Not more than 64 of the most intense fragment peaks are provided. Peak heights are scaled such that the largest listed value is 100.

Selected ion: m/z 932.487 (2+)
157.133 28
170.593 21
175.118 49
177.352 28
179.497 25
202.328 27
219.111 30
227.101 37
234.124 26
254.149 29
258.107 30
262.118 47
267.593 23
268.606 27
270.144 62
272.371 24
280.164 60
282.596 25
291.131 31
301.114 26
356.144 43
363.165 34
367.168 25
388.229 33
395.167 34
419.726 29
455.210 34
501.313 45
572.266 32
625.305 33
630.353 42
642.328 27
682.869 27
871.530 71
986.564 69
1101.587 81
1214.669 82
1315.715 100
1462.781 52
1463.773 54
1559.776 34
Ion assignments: 234.12 internal-NF-CO; 262.12 internal-NF; 270.14 b3-H2O; 363.17 internal-NFT; 388.23 y3; 501.31 y4; 630.35 y5; 871.53 y7; 986.56 y8; 1101.59 y9; 1214.67 y10; 1315.72 y11; 1462.78 y12; 1463.77 y12 M+1
Candidate: STVNFTIDDLKEIANR[Dimethyl] (35%)
Precursor neutral mass: 1862.959 Da

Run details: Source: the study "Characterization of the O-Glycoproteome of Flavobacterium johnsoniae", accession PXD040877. The sample is from Flavobacterium johnsoniae UW101. Sample conditions: strain: UW101; material: soluble fraction; extract: SDS-PAGE gel bands, trypsin digest. The proteins underwent trypsin digestion. Measured on Orbitrap Fusion Lumos.